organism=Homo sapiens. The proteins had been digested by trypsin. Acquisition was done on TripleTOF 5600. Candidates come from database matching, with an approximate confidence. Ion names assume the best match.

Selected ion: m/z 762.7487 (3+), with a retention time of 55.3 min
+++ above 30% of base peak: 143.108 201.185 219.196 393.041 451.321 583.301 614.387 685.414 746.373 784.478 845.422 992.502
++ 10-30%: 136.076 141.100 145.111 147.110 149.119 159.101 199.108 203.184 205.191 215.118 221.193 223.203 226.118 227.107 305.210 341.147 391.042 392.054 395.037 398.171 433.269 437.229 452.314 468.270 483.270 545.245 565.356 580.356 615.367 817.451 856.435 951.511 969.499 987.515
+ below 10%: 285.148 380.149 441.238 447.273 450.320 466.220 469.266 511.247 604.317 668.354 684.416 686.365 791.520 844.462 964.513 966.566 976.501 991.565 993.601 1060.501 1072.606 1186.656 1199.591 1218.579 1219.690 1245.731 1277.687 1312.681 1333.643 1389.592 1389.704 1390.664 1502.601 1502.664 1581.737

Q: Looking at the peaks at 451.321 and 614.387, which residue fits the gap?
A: The difference is 163.066, which corresponds to tyrosine (Y), residue mass 163.063.

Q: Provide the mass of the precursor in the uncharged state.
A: Using (m/z − 1.00728) × 3, the mass is 2285.224 Da.

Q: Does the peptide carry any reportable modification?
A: Modified: yes (an iTRAQ 8-plex tag on the N-terminus and an iTRAQ 8-plex tag on K14).

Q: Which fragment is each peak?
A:
  451.321 y1
  614.387 y2
  685.414 y3
  784.478 y4
  468.270 b1
  583.301 b2
  746.373 b3
  845.422 b4
  992.502 b5
  1218.579 b7
  1277.687 y9-NH3
  341.147 PEN internal
  511.247 PENGL internal
  136.076 Y immonium
  305.210 cleaved tag

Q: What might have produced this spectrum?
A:
#1 [iTRAQ8plex]-YDYVFPENGLVAYK[iTRAQ8plex] (near certain)

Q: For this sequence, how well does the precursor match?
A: The theoretical m/z is 762.7471, which gives an error of +2.2 ppm.

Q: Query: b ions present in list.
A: b1, b2, b3, b4, b5 and b7.

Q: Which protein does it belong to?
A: Phosphomannomutase 2 (PMM2, O15305), residues 64 to 77.

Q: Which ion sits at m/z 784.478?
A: That's y4 at m/z 784.478, in other words the last 4 residues (VAYK), charge 1+.